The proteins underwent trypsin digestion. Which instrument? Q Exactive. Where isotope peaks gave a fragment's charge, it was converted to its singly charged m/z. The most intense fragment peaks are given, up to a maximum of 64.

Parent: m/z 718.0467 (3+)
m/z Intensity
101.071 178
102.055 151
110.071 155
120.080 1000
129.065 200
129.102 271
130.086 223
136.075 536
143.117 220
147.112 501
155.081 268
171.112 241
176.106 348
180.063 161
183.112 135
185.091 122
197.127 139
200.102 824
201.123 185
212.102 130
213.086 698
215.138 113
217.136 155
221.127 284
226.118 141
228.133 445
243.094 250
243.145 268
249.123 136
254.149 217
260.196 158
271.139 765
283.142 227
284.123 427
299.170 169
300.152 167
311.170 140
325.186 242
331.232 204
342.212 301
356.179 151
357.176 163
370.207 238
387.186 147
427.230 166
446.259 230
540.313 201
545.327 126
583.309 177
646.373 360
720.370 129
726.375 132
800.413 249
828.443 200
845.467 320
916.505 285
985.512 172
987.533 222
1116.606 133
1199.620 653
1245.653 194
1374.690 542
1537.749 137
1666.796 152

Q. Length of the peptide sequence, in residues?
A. Residues: 23.

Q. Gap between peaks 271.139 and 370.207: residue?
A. The peaks are 99.068 apart, matching valine (V) with residue mass 99.068.

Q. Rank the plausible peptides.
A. AGAAVGIADINPDAAQATVDAIK
How sure: 99%

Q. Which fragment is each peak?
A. 101.071: a2, 129.065: b2, 129.102: y1-H2O, 130.086: y1-NH3, 147.112: y1, 200.102: b3, 228.133: internal AVG, 243.145: a4, 260.196: y2, 271.139: b4, 284.123: internal PDA, 299.170: internal GAAV, 300.152: internal IAD, 325.186: internal INP, 331.232: y3, 342.212: a5, 357.176: internal GIAD, 370.207: b5, 387.186: internal ATVD, 427.230: b6, 446.259: y4, 540.313: b7, 545.327: y5, 646.373: y6, 726.375: b9, 828.443: y8-NH3, 845.467: y8, 916.505: y9, 1199.620: y12

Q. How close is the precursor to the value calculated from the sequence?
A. Theory gives m/z 718.0463; the error is then +0.5 ppm.

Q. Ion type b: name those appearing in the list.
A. b2, b3, b4, b5, b6, b7 and b9.